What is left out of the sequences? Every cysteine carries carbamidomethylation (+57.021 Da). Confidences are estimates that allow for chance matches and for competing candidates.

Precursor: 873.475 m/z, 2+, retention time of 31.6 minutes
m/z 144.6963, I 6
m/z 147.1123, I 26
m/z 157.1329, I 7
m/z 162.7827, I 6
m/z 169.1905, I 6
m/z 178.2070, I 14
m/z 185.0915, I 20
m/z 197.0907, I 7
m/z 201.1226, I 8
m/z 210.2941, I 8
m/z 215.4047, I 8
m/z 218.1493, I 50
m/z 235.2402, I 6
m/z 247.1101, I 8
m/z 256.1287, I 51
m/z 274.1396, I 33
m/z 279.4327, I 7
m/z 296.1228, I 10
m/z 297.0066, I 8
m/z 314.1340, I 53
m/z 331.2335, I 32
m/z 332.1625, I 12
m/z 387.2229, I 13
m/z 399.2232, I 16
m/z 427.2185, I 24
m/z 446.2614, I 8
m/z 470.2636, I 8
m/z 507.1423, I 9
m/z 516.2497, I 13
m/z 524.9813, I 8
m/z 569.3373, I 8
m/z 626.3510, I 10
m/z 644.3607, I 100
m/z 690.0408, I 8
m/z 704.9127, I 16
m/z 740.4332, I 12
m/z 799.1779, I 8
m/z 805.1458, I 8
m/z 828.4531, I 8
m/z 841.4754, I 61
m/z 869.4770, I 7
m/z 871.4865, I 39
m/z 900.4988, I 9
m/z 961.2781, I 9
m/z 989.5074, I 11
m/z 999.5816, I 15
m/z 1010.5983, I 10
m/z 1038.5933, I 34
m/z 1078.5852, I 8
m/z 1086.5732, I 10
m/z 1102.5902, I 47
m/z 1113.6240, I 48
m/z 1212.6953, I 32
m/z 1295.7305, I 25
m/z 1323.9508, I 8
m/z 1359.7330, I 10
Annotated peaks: {"147.1123": "y1+", "218.1493": "y2+", "331.2335": "y3+", "446.2614": "y4+", "644.3607": "y6+", "871.4865": "y9+", "999.5816": "y10+", "1113.6240": "y11+", "1212.6953": "y12+", "1359.7330": "y13+", "274.1396": "b3+", "387.2229": "b4+", "989.5074": "b10+", "1102.5902": "b11+", "201.1226": "y2-NH3+", "626.3510": "y6-H2O+", "399.2232": "y8-NH3++", "1295.7305": "y13-CH4SO+", "185.0915": "b2-H2O+", "256.1287": "b3-H2O+", "470.2636": "b5-CH4SO+", "516.2497": "b5-H2O+", "1038.5933": "b11-CH4SO+", "841.4754": "p-CH4SO++", "247.1101": "int. M[Oxidation]V", "296.1228": "int. PTD-H2O", "314.1340": "int. PTD", "332.1625": "int. ALM[Oxidation]", "427.2185": "int. IPTD"}
Peptide candidates:
* TTALM[Oxidation]VNKGGIPTDIAK (prob. 0.99)
Modifications: oxidation on M5; Bond coverage: 12 of 16; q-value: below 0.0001; Protein: Aminopeptidase (Fjoh_1152, A5FKT5); Position in protein: 378-394; Species: Flavobacterium johnsoniae; Neutral mass: 1744.935 Da; Order not fixed by the main ion series: T1-A3, P12-T13

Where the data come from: The specimen is from Flavobacterium johnsoniae UW101. Experimental condition: strain: UW101; extract: SDS-PAGE gel bands, trypsin digest. Digestion enzyme: trypsin. The experiment used Orbitrap Fusion Lumos as its mass spectrometer.